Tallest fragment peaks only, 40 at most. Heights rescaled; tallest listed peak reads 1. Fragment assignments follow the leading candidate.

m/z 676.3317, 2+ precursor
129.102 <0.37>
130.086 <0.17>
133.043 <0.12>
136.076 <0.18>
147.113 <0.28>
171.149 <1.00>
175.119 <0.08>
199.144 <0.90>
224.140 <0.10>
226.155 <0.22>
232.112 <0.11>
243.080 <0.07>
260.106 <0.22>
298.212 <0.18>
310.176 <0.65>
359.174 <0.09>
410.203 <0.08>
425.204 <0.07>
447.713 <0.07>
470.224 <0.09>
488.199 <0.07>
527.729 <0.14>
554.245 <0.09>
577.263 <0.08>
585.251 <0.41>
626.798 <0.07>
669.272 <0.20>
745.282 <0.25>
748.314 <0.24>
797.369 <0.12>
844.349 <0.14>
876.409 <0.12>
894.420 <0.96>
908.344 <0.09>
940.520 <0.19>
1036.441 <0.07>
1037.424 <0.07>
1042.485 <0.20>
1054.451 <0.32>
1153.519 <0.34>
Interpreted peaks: 147.113 [y1], 310.176 [y2], 425.204 [y3], 554.245 [y4], 669.272 [y5], 797.369 [y6], 894.420 [y7], 447.713 [y7²⁺], 1054.451 [y8], 527.729 [y8²⁺], 1153.519 [y9], 577.263 [y9²⁺], 626.798 [y10²⁺], 199.144 [b2], 298.212 [b3], 1042.485 [b9], 129.102 [y1-H2O], 130.086 [y1-NH3], 876.409 [y7-H2O], 1036.441 [y8-H2O], 1037.424 [y8-NH3], 171.149 [a2], 226.155 [internal-PK], 232.112 [internal-VC[Carbamidomethyl]-CO], 260.106 [internal-VC[Carbamidomethyl]], 359.174 [internal-VVC[Carbamidomethyl]], 470.224 [internal-PKDE], 488.199 [internal-KDED], 585.251 [internal-PKDED], 748.314 [internal-PKDEDY], 133.043 [immonium C(cam)], 136.076 [immonium Y]
Best match: VVVC[Carbamidomethyl]PKDEDYK (prob. 99%)
PTMs: carbamidomethylation on C4
Elemental formula: C59H94N14O20S
Calculated monoisotopic mass: 1350.6490 Da
Protein's organism: Homo sapiens
Order not shown by the fragments: none

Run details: Species: Homo sapiens. Fragmentation: HCD.